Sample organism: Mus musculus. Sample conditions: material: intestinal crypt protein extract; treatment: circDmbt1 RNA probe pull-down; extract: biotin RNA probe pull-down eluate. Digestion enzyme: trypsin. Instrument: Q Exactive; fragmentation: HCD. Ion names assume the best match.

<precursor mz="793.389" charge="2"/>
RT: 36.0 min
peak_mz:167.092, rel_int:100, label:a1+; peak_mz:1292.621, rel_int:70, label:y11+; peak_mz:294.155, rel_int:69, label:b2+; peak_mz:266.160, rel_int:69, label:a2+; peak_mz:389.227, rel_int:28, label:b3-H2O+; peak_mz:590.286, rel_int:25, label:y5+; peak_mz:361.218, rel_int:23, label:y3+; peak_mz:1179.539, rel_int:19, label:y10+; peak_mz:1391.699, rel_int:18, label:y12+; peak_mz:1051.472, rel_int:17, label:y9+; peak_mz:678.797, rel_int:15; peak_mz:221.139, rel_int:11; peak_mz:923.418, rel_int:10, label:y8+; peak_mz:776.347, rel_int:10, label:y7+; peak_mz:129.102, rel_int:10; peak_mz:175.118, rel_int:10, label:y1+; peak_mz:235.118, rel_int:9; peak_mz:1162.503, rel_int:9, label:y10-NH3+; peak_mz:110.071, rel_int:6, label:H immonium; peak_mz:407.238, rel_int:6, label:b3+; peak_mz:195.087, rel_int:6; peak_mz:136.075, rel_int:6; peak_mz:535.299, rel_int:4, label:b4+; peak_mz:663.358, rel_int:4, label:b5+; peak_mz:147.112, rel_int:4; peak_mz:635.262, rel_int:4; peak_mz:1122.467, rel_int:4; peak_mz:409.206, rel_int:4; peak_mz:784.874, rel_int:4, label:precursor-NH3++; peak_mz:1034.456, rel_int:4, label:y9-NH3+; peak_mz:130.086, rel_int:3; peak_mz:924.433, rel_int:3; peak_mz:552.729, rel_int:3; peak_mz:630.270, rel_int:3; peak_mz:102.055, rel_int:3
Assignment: H[+57.0215]VLQQFADNDVSR
Confidence: uncertain, 60%
Other contenders: [+57.0215]-HVLQQFADNDVSR, outside chance, 30%
The fragments leave the site open.
Source protein: Peroxisomal multifunctional enzyme type 2 (Hsd17b4, P51660)
Protein positions: 542-554
Precursor neutral mass: 1584.763 Da